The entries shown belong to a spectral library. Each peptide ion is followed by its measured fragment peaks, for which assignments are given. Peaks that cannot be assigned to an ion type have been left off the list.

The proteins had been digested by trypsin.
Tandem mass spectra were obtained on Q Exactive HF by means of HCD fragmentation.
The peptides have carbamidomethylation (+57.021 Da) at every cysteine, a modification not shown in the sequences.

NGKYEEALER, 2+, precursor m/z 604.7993
  136.08;10% imm(Y)
  158.09;6% y1-NH3
  175.12;57% y1
  283.14;20% b3-NH3
  304.16;4% y2
  446.20;6% b4-NH3
  463.23;8% b4
  488.28;16% y4
  519.27;6% y8^2
  547.78;10% y9^2
  595.80;5% p-H2O^2
  596.29;5% p-NH3^2
  617.32;15% y5
  746.37;46% y6
  909.43;100% y7
  1037.52;7% y8
Confidence: near certain

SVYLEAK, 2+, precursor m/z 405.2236
  129.10;9% y1-H2O
  130.09;4% y1-NH3
  136.08;23% imm(Y)
  147.11;6% y1
  159.11;100% a2
  187.11;8% b2
  200.14;2% y2-H2O
  201.12;1% y2-NH3
  218.15;20% y2
  243.13;2% internal-LE
  249.16;14% internal-YL-CO
  277.15;11% internal-YL
  314.17;1% internal-LEA
  329.18;14% y3-H2O
  347.19;10% y3
  460.28;11% y4
  477.23;3% internal-YLEA
  623.34;34% y5
Confidence: near certain

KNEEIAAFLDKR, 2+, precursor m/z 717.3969
  101.11;7% a1
  120.08;27% imm(F)
  175.12;35% y1
  226.12;9% b2-NH3
  303.21;100% y2
  372.19;9% b3
  373.13;7% internal-NEE
  418.24;6% y3
  531.32;6% y4
  653.34;7% y11^2
  678.39;8% y5
  685.35;7% b6
  708.88;8% p-NH3^2
  749.43;20% y6
  820.47;48% y7
  933.55;18% y8
  1062.59;17% y9
  1131.56;16% b10
  1191.64;23% y10
  1305.67;26% y11
Confidence: very likely

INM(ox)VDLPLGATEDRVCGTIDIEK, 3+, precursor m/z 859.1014
  129.10;15% y1-H2O
  130.09;9% y1-NH3
  147.11;15% y1
  200.14;4% a2
  211.11;4% b2-NH3
  228.13;26% b2
  258.14;11% y2-H2O
  276.15;14% y2
  311.17;4% b3-CH4SO
  361.15;7% internal-NM(ox)V
  362.14;12% internal-M(ox)VD
  375.17;27% b3
  389.24;14% y3
  476.18;10% internal-NM(ox)VD
  504.26;7% y4
  572.24;4% b5-NH3
  589.26;7% b5
  638.35;4% b6-CH4SO
  832.40;13% y15^2
  928.46;4% y17-H2O^2
  928.96;8% y17-NH3^2
  937.47;49% y17^2
  937.97;100% y17^2 M+1
  985.49;4% y18-NH3^2
  994.01;10% y18^2
  1051.52;17% y19^2
  1101.05;6% y20^2
  1190.61;6% y10
Confidence: very likely